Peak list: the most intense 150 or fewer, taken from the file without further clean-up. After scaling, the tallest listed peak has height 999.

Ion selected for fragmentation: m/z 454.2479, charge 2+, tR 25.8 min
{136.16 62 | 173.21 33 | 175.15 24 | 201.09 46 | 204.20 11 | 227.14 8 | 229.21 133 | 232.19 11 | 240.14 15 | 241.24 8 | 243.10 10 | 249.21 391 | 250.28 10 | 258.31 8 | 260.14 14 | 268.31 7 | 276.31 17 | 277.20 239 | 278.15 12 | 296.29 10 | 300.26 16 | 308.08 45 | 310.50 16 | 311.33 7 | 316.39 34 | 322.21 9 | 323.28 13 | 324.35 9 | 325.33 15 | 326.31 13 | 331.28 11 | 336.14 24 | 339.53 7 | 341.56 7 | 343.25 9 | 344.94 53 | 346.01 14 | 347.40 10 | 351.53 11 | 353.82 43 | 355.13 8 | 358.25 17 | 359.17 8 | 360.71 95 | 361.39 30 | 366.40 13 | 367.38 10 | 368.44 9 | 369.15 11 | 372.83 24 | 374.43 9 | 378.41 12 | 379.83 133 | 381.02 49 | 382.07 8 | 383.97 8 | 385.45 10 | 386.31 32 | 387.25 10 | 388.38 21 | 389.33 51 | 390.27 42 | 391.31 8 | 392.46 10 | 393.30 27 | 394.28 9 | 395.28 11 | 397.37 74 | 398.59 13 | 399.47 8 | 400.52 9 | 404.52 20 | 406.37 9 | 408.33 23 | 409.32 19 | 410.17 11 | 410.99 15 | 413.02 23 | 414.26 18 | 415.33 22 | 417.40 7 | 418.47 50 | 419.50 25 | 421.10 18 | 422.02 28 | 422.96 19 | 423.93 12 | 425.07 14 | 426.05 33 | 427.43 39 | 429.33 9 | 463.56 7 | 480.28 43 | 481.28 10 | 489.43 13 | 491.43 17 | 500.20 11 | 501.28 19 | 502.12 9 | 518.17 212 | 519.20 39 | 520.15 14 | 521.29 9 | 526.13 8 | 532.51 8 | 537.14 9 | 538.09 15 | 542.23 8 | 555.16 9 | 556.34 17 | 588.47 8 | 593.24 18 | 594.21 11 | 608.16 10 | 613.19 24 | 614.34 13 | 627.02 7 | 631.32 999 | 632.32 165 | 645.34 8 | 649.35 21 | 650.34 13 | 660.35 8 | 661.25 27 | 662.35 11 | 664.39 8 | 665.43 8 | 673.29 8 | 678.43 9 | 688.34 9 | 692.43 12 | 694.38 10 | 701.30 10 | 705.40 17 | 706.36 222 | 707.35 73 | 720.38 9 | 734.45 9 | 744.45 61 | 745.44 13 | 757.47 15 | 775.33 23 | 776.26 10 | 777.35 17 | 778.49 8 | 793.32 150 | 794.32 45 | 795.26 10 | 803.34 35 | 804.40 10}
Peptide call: IYLQNEK (likely); alternatively YLIENGAK (long shot)
More than one peptide fits the precursor and some of the fragments.
Precursor neutral mass: 906.481 Da
Fragment assignments (first sequence): imm. Y 136.16 | a2 249.21 | b2 277.20 | y4 or b4 518.17 | y5 631.32 | b6-NH3 744.45 | b6-NH3+i 745.44

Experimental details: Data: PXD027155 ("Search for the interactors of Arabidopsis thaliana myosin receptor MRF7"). Sampled organism(s): Arabidopsis thaliana. Experimental condition: strain: Col-0; material: whole seedlings; genotype: overexpression of GFP-ΔMRF7 (lacking DUF593); treatment: GFP-Trap pull-down; time: 2 weeks; medium: half-strength MS agar; extract: GFP-Trap co-immunoprecipitate, in-gel trypsin digest. Peptides were generated by digestion with trypsin. These are CID spectra acquired on LTQ Orbitrap Velos. The fragment scans are low resolution (about ±0.5 m/z).